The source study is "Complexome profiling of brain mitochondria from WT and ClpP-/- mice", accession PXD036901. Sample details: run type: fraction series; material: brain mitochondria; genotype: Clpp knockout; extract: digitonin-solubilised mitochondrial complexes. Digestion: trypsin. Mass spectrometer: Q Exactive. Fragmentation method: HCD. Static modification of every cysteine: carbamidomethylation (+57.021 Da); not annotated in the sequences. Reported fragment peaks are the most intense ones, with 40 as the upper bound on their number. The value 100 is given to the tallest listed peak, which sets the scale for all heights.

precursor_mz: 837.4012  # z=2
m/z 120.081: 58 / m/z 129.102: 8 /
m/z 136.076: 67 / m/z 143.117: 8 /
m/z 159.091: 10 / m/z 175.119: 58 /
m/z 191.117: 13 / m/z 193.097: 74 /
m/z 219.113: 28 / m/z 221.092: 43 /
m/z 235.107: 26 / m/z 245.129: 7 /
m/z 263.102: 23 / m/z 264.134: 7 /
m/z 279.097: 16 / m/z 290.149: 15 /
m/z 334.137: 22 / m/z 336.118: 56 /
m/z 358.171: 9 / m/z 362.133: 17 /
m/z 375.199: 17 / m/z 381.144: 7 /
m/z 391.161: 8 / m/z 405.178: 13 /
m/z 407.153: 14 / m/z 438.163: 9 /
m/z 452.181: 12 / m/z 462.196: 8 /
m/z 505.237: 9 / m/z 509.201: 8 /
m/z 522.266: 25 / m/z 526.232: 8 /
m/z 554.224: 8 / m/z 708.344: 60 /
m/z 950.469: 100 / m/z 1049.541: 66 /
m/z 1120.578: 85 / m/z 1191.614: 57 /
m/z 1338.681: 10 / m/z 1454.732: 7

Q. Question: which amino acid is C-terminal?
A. Arginine, written R.

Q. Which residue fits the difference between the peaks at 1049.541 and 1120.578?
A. Subtraction gives 71.037, which matches the residue mass of alanine (A) (71.037).

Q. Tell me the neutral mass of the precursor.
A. With 1.00728 as the proton mass, (m/z − 1.00728) × 2 = 1672.788 Da.

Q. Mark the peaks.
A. 175.12 is y1, 375.20 is y3, 522.27 is y4, 708.34 is y5, 950.47 is y7, 1049.54 is y8, 1120.58 is y9, 1191.61 is y10, 1338.68 is y11, 221.09 is b2, 336.12 is b3, 554.22 is b5, 358.17 is y3-NH3, 505.24 is y4-NH3, 193.10 is a2, 526.23 is a5, 191.12 is int(FA-CO), 219.11 is int(FA), 235.11 is int(DF-CO), 263.10 is int(DF), 279.10 is int(YD), 290.15 is int(FAA), 334.14 is int(DFA), 405.18 is int(DFAA), 120.08 is immonium F, 136.08 is immonium Y, 159.09 is immonium W

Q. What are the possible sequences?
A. GYDFAAVLEWFAER
Posterior probability: 99%
Close rivals: n/a

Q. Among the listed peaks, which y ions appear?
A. y1, y3, y4, y5, y7, y8, y9, y10 and y11.

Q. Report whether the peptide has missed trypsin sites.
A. Zero missed sites.

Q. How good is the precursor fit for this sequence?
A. From the calculated m/z, 837.4016, an error of -0.4 ppm follows.